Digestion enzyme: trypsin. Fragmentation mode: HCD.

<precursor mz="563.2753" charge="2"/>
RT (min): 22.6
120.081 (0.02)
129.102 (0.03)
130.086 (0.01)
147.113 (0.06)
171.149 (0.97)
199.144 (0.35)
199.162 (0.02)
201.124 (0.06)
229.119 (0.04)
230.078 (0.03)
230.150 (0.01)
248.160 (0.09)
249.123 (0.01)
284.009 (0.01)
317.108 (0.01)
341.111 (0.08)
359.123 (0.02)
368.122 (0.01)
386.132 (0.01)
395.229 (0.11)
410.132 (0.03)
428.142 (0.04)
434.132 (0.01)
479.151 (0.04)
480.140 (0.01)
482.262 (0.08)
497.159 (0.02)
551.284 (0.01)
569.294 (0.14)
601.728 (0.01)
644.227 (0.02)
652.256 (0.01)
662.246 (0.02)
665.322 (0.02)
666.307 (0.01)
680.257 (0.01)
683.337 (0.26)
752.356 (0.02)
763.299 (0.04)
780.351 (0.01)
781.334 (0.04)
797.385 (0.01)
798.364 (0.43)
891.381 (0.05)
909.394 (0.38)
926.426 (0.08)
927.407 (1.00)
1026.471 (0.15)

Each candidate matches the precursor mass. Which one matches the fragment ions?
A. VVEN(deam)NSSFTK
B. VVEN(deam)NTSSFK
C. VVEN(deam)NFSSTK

Option: A; peptide: VVEN(deam)NSSFTK.

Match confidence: 0.99
Fragment ions: 120.081: F immonium, 129.102: y1-H2O, 130.086: y1-NH3, 147.113: y1, 171.149: a2, 199.144: b2, 201.124: internal VE-CO, 229.119: internal VE, 230.078: internal N(deam)N, 230.150: y2-H2O, 248.160: y2, 249.123: internal FT, 317.108: internal N(deam)NS, 341.111: internal EN(deam)N-H2O, 359.123: internal EN(deam)N, 395.229: y3, 482.262: y4, 551.284: y5-H2O, 569.294: y5, 665.322: y6-H2O, 666.307: y6-NH3, 683.337: y6, 780.351: y7-H2O, 781.334: y7-NH3, 798.364: y7, 909.394: y8-H2O, 927.407: y8, 1026.471: y9